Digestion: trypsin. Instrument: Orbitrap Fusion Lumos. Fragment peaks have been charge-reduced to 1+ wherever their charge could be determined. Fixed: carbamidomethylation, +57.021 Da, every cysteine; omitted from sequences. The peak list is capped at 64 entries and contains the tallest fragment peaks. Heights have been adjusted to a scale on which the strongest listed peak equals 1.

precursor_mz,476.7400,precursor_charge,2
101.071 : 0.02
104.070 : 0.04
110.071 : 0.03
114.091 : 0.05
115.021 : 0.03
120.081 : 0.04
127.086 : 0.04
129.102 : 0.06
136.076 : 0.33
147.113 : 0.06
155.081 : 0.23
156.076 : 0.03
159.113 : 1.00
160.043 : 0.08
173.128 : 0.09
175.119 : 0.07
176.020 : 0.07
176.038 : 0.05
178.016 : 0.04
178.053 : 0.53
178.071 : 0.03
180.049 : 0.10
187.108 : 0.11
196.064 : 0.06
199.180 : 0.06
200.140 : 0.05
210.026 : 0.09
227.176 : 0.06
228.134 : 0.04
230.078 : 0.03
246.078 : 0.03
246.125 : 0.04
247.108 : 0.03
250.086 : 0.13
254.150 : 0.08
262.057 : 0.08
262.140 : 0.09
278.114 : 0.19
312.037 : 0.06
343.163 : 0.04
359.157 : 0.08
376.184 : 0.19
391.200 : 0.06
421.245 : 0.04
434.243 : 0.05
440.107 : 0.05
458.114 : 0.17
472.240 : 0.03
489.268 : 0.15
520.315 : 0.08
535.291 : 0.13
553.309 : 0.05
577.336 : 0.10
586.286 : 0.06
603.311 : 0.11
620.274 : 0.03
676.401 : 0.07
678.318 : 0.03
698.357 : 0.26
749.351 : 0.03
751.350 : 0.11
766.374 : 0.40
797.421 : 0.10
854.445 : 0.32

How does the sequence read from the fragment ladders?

For precursor m/z 476.7400 and charge 2+: neutral mass 951.465 Da.

For the y series, read from the C-terminus and start from water plus a proton (19.018):
y1 147.113: +128.095 = K
y2 262.140: +115.027 = D
y3 376.184: +114.044 = N
y4 489.268: +113.084 = L/I
y5 603.311: +114.043 = N
y6 766.374: +163.063 = Y
Last y ion to whole peptide (MH+): 186.10 = perhaps W, or S + V (order unknown)

From these steps alone: [186.10]YNLNDK. Each L may be isoleucine.

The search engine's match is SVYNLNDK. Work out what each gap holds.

186.10 = SV (calculated 186.100)
Its calculated mass is 951.466 Da, and the precursor gives 951.465.

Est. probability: 99%
Fragment ions:
a2+: 159.11
y6+: 766.37
Y immonium: 136.08
y3+: 376.18
y4+: 489.27
y5+: 603.31
b2+: 187.11
y2+: 262.14
y3-NH3+: 359.16
y5-NH3+: 586.29
internal YNL: 391.20
y1-H2O+: 129.10
y1+: 147.11
internal LND: 343.16
y6-NH3+: 749.35
y4-NH3+: 472.24